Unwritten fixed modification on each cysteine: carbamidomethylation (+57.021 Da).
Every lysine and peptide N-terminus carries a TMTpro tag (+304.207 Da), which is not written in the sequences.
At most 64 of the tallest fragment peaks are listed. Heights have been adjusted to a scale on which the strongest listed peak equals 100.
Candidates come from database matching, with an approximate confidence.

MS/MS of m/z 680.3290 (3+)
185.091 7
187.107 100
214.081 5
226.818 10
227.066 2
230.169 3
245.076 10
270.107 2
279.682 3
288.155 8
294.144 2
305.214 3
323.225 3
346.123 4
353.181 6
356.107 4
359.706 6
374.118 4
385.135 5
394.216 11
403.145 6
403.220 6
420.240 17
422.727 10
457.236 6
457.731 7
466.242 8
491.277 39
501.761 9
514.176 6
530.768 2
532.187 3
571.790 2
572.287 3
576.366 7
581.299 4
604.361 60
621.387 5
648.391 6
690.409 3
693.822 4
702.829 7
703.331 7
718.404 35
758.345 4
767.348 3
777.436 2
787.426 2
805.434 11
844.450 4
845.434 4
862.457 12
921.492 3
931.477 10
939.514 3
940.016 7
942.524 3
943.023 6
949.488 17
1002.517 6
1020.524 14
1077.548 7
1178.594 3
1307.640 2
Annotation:
- y(2)+, 187.107
- y(3)+, 288.155
- b(1)+, 420.240
- b(2)+, 491.277
- b(3)+, 604.361
- b(4)+, 718.404
- b(5)+, 805.434
- b(6)+, 862.457
- b(7)+, 949.488
- b(8)+, 1020.524
- b(9)+, 1077.548
- b(10)+, 1178.594
- b(11)+, 1307.640
- b(5)-H2O+, 787.426
- b(6)-H2O+, 844.450
- b(6)-NH3+, 845.434
- b(7)-H2O+, 931.477
- b(8)-H2O+, 1002.517
- a(3)+, 576.366
- a(4)+, 690.409
- a(5)+, 777.436
- a(7)+, 921.492
- internal-ED-H2O, 227.066
- internal-ED, 245.076
- internal-TED, 346.123
- internal-EDE-H2O, 356.107
- internal-EDE, 374.118
- internal-GTED, 403.145
- cleaved tag, 305.214
Best hit: DALNSGSAGTEDEVTTPA
Confidence: high, 99%
Theoretical neutral mass: 2037.9663 Da; Precursor mass error: -0.6 ppm; Backbone bonds with an ion: 13 of 17; Peptide ends: one end was not made by the enzyme; Order not fixed by the main ion series: D12-T15, P17-A18

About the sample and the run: The protein sample was treated with trypsin for digestion. Instrument of acquisition: Orbitrap Fusion Lumos.